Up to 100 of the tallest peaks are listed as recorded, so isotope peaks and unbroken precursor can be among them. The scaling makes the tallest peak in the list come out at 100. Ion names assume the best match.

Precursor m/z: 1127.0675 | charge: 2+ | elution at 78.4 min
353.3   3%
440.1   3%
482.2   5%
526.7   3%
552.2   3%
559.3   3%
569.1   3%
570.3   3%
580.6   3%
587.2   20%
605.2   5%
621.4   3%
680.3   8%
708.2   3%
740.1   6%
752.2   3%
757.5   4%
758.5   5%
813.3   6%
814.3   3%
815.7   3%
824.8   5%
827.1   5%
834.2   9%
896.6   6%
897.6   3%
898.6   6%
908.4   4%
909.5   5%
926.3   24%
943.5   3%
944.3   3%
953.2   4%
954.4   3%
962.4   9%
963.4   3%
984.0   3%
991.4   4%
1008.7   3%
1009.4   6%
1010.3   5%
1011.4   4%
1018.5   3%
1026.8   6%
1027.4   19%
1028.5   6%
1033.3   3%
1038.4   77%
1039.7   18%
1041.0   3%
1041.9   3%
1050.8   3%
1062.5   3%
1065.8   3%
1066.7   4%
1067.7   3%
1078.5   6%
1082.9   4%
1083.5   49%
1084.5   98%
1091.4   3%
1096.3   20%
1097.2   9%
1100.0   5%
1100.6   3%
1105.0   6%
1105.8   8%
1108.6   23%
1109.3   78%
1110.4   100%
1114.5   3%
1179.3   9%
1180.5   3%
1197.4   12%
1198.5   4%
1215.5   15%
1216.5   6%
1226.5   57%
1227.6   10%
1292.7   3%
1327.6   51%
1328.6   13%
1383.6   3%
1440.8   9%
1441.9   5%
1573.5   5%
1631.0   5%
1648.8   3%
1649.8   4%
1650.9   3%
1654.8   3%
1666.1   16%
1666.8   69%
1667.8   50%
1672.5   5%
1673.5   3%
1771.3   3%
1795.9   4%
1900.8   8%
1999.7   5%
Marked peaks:
mz,ion
353.3,y3 +VTK(+6)
482.2,y4 +E
680.3,y6 +VV
1038.4,y9 +PNF
1226.5,y11 +ST
1327.6,y12 +T
1440.8,y13 +L
1666.8,y15 +PE
834.2,y15^2
1795.9,y16 +E
962.4,y17^2 +Q
1091.4,y19^2 +EE
587.2,b5
813.3,b7 +PE
926.3,b8 +L
1027.4,b9 +T
1114.5,b10 +S
1215.5,b11 +T
1573.5,b14 +PNF
1900.8,b17 +VVE
1648.8,y15-18
1649.8,y15-17
440.1,b4-18
569.1,b5-18
908.4,b8-18
1009.4,b9-18
1096.3,b10-18
1197.4,b11-18
1654.8,b15-18
814.3,b7+i
1028.5,b9+i
1097.2,b10-18+i
1216.5,b11+i
1227.6,y11+i
1328.6,y12+i
1441.9,y13+i
1650.9,y15-17+i
1667.8,y15+i
Sequences that fit:
* AEEQEPELTSTPNFVVEVTK(+6) 0.99
Modifications: a heavy SILAC label on K20
Molecular formula: C92[13C]6H155N23O37
Theoretical neutral mass: 2252.1156 Da
Mass error: +2.2 ppm
Intensity explained: 49%
Protein match: Complement component 1 Q subcomponent-binding protein, mitochondrial (C1qbp, Q8R5L1)
Measured neutral mass: 2252.120 Da
Order not fixed by the main ion series: P6-E7, P12-F14, V18-K20

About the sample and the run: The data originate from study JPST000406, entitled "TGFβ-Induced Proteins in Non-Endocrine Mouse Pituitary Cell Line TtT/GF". The sample comes from Mus musculus. Sample details: strain: TtT/GF; material: cultured cells; silac mix: vehicle (light) and SB431542 TGFβ receptor I inhibitor (heavy); fraction: fraction 1. Peptides were produced with trypsin as the protease. Acquired on LTQ Orbitrap. Fragment tolerance: 0.5 m/z.